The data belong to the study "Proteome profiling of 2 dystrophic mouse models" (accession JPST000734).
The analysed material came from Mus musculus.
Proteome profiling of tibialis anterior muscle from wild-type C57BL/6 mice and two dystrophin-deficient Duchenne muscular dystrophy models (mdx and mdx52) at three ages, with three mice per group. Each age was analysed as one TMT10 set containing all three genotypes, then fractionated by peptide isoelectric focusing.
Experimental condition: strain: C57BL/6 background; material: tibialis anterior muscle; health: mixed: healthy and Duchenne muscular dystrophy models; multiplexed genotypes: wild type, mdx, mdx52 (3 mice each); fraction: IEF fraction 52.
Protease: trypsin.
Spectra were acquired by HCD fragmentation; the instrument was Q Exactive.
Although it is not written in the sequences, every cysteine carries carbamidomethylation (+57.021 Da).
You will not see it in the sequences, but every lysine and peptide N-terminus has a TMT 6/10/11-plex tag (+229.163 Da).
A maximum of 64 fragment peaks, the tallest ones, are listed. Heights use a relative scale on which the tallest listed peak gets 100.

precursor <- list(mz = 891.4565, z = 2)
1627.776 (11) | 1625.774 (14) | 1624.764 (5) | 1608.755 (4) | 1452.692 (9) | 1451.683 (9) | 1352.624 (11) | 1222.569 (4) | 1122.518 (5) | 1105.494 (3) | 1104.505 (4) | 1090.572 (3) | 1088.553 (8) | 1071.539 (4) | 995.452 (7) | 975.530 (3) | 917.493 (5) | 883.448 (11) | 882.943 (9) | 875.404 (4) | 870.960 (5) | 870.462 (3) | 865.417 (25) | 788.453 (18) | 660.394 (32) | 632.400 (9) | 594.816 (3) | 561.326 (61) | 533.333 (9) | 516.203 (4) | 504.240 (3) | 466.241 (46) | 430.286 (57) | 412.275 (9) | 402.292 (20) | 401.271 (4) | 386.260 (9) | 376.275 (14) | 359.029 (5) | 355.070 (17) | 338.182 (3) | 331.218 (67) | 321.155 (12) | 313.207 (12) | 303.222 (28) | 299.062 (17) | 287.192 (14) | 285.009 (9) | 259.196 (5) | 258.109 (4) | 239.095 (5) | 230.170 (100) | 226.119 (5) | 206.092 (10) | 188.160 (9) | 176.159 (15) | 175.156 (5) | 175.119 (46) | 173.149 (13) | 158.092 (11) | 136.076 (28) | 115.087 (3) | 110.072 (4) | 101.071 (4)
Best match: TVMVQEGNVEGAYR
Conf.: 99%
Mods: only the fixed ones | Chemical formula: C73[13C]4H125N20[15N]O25S | Calculated monoisotopic mass: 1780.8981 Da | Error: +0.2 ppm | Intensity explained: 73% | Cleavages seen: 10 of 13 | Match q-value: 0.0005
Fragment matches:
1627.776 (11) "unassigned" | 1625.774 (14) "unassigned" | 1624.764 (5) "unassigned" | 1608.755 (4) "unassigned" | 1452.692 (9) "y13 M+1" | 1451.683 (9) "y13" | 1352.624 (11) "y12" | 1222.569 (4) "unassigned" | 1122.518 (5) "y10" | 1105.494 (3) "y10-NH3" | 1104.505 (4) "y10-H2O" | 1090.572 (3) "unassigned" | 1088.553 (8) "b8" | 1071.539 (4) "b8-NH3" | 995.452 (7) "unassigned" | 975.530 (3) "unassigned" | 917.493 (5) "b6" | 883.448 (11) "precursor-NH3^2 M+1" | 882.943 (9) "precursor-NH3^2" | 875.404 (4) "unassigned" | 870.960 (5) "unassigned" | 870.462 (3) "unassigned" | 865.417 (25) "y8" | 788.453 (18) "b5" | 660.394 (32) "b4" | 632.400 (9) "a4" | 594.816 (3) "unassigned" | 561.326 (61) "b3" | 533.333 (9) "a3" | 516.203 (4) "unassigned" | 504.240 (3) "unassigned" | 466.241 (46) "y4" | 430.286 (57) "b2" | 412.275 (9) "b2-H2O" | 402.292 (20) "a2" | 401.271 (4) "unassigned" | 386.260 (9) "unassigned" | 376.275 (14) "unassigned" | 359.029 (5) "unassigned" | 355.070 (17) "unassigned" | 338.182 (3) "y2" | 331.218 (67) "b1" | 321.155 (12) "y2-NH3" | 313.207 (12) "unassigned" | 303.222 (28) "a1" | 299.062 (17) "unassigned" | 287.192 (14) "unassigned" | 285.009 (9) "unassigned" | 259.196 (5) "unassigned" | 258.109 (4) "internal QE" | 239.095 (5) "unassigned" | 230.170 (100) "tag ion" | 226.119 (5) "unassigned" | 206.092 (10) "unassigned" | 188.160 (9) "unassigned" | 176.159 (15) "unassigned" | 175.156 (5) "unassigned" | 175.119 (46) "y1" | 173.149 (13) "unassigned" | 158.092 (11) "y1-NH3" | 136.076 (28) "Y immonium" | 115.087 (3) "unassigned" | 110.072 (4) "unassigned" | 101.071 (4) "Q immonium"